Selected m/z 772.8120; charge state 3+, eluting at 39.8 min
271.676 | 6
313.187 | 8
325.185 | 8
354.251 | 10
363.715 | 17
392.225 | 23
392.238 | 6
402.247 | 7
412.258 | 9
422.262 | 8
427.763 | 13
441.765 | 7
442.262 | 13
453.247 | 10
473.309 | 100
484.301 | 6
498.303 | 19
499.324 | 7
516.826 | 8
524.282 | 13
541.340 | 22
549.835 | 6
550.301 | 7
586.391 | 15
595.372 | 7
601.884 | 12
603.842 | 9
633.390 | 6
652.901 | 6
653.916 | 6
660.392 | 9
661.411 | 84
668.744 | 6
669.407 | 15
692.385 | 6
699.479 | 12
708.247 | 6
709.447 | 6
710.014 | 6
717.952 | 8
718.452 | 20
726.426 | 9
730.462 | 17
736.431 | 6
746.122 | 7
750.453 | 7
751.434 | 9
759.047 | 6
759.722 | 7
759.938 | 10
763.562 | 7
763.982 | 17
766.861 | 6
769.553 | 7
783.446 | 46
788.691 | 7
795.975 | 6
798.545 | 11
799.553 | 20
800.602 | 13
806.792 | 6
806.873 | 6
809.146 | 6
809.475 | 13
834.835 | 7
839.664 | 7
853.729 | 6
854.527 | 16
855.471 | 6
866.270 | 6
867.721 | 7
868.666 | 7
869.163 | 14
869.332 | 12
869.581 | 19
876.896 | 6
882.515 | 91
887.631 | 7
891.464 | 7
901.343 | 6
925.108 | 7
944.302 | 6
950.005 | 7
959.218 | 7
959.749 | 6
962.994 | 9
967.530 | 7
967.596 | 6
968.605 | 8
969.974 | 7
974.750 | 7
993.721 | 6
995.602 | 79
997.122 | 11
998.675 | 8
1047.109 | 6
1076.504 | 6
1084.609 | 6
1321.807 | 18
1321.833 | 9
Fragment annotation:
int IAQ	313.187
int LPN	325.185
int PKK	354.251
b(7)²⁺	363.715
b(8)²⁺	392.225
int IQAV	412.258
b(9)²⁺	441.765
int PNIQ	453.247
y(4)	473.309
b(10)²⁺	498.303
y(9)²⁺	499.324
int PNIQA	524.282
b(5)	541.340
y(5)	586.391
b(12)²⁺	603.842
y(12)-NH3²⁺	652.901
b(13)²⁺	660.392
y(12)²⁺	661.411
b(6)	669.407
y(6)	699.479
y(13)-NH3²⁺	709.447
y(13)²⁺	717.952
b(7)	726.426
b(15)-NH3²⁺	751.434
b(15)²⁺	759.938
b(8)	783.446
y(7)	798.545
b(16)²⁺	809.475
y(8)	869.581
b(9)	882.515
b(10)	995.602
y(12)	1321.833
Leading candidate: RVTIAQGGVLPNIQAVLLPKKT - 99%
PTMs: none | Formula: C105H186N30O28 | Mass error: +3.8 ppm

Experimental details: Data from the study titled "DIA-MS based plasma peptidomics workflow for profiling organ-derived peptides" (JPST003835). Derived from Mus musculus. Conditions of this sample: material: kidney; extract: endogenous peptide extract. No digest: the peptides were measured without adding a protease. The mass spectrometer used for acquisition was timsTOF HT.